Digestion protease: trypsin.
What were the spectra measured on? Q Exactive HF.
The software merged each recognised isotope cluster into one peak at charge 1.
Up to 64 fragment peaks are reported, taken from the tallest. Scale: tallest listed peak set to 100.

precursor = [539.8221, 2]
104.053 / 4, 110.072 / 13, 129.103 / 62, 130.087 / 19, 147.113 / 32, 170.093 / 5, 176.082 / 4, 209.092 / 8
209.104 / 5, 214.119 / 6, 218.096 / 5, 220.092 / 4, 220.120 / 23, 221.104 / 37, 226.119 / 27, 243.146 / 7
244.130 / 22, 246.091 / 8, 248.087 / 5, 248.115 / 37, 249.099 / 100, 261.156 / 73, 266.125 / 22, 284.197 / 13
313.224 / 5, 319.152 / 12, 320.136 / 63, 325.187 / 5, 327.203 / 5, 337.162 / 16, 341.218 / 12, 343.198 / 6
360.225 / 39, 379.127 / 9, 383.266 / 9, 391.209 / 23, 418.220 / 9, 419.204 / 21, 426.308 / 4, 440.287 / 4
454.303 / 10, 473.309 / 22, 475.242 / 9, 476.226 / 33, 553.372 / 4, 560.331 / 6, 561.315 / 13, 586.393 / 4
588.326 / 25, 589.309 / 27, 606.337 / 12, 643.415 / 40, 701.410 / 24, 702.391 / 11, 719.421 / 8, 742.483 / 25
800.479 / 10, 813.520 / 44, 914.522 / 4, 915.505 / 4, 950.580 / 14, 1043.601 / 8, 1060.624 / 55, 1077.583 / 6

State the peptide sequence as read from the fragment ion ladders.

Taking the precursor at m/z 539.8221 with its charge of 2+, we get a neutral mass of 1077.630 Da.

y series (read from the C-terminus; start 19.018, water plus a proton):
y1 147.113: +128.095 = K
y2 261.156: +114.043 = N
y3 360.225: +99.069 = V
y4 473.309: +113.084 = L/I
y5 586.393: +113.084 = L/I
y6 643.415: +57.022 = G
y7 742.483: +99.068 = V
y8 813.520: +71.037 = A
y9 950.580: +137.060 = H
Going from the last y ion to the whole peptide (MH+): 128.06 = Q

In the b series, reading runs from the N-terminus and begins at a proton (1.007):
b2 266.125: +265.118 = a gap that fits H + Q (order open)
b3 337.162: +71.037 = A
b ion 606.337: +269.175 = a gap that fits L/I + R (order open)
b ion 719.421: +113.084 = L/I
Last b ion to MH+ minus water: 341.21 = a gap that this step does not resolve

Matched to QHAVGIIVNK, 1077.629 Da calc. The ladders do not distinguish L from I.

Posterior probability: 0.99
Identified fragments:
  147.113 y(1)+
  261.156 y(2)+
  360.225 y(3)+
  473.309 y(4)+
  586.393 y(5)+
  643.415 y(6)+
  742.483 y(7)+
  813.520 y(8)+
  950.580 y(9)+
  266.125 b(2)+
  337.162 b(3)+
  606.337 b(6)+
  719.421 b(7)+
  129.103 y(1)-H2O+
  130.087 y(1)-NH3+
  243.146 y(2)-H2O+
  244.130 y(2)-NH3+
  343.198 y(3)-NH3+
  248.115 b(2)-H2O+
  249.099 b(2)-NH3+
  319.152 b(3)-H2O+
  320.136 b(3)-NH3+
  418.220 b(4)-H2O+
  419.204 b(4)-NH3+
  475.242 b(5)-H2O+
  476.226 b(5)-NH3+
  588.326 b(6)-H2O+
  589.309 b(6)-NH3+
  701.410 b(7)-H2O+
  702.391 b(7)-NH3+
  800.479 b(8)-H2O+
  914.522 b(9)-H2O+
  915.505 b(9)-NH3+
  209.104 int(HA)
  214.119 int(VN)
  284.197 int(GII)
  327.203 int(IVN)
  341.218 int(AVGI)
  383.266 int(VGII)
  440.287 int(IIVN)
  110.072 immonium H